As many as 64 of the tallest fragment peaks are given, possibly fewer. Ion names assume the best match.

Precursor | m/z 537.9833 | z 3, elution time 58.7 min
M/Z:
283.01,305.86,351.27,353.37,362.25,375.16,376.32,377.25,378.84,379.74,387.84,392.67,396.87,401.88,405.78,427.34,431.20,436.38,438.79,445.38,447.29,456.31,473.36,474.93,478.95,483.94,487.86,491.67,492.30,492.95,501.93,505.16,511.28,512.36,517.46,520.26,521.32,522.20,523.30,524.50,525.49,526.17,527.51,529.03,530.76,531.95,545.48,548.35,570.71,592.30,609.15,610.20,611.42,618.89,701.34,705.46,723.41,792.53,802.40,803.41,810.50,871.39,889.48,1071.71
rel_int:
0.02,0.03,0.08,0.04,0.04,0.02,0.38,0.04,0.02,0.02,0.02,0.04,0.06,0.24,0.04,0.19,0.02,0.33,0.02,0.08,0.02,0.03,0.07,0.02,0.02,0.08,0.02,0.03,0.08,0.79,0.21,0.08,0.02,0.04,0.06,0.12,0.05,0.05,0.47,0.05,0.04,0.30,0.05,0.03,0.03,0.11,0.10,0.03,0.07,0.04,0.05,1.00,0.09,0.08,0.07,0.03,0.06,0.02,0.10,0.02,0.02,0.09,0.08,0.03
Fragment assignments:
376.32,y1
377.25,y1 iso1
401.88,b5 2+
405.78,y5 2+
436.38,b6-H2O 2+
445.38,b6 2+
456.31,y6 2+
492.95,b7-H2O 2+
501.93,b7 2+
523.30,y2
531.95,p-H2O 3+
545.48,b8 2+
592.30,y3-H2O
610.20,y3
618.89,b9 2+
701.34,b4
705.46,y4-H2O
723.41,y4
802.40,b5
803.41,b5 iso1
810.50,y5
871.39,b6-H2O
889.48,b6
Assignment: [TMT6plex]-TAEK[Acetyl]TSLSFK[TMT6plex] - 0.99
Modifications: a TMT 6/10/11-plex tag on the N-terminus, acetylation on K4 and a TMT 6/10/11-plex tag on K10 | Chemical formula: C67[13C]8H124N14[15N]2O22 | Monoisotopic mass: 1610.9285 Da | Mass error: -0.3 ppm | Share of listed intensity explained: 67% | Bonds covered: 6 of 9 | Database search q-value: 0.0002 | Source protein: E3 ubiquitin-protein ligase TRIM33 (TRIM33, Q9UPN9) | Location: 760-769 | Taxon: Homo sapiens | Measured neutral mass: 1610.928 Da

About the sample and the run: Species: Homo sapiens. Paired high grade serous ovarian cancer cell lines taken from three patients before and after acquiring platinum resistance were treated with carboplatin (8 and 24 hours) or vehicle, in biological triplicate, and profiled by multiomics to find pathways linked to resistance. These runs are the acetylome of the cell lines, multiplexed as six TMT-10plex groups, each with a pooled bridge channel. Experimental condition: material: cells; health: high grade serous ovarian cancer; extract: acetyl-lysine peptide enrichment (acetylome); multiplexed conditions: cell line pairs (platinum-sensitive and resistant), carboplatin 8 h, 24 h or vehicle, plus bridge channel. Digestion enzyme: trypsin. Instrument = Orbitrap Fusion; fragmentation = CID. The fragment scans are low resolution (about ±0.5 m/z).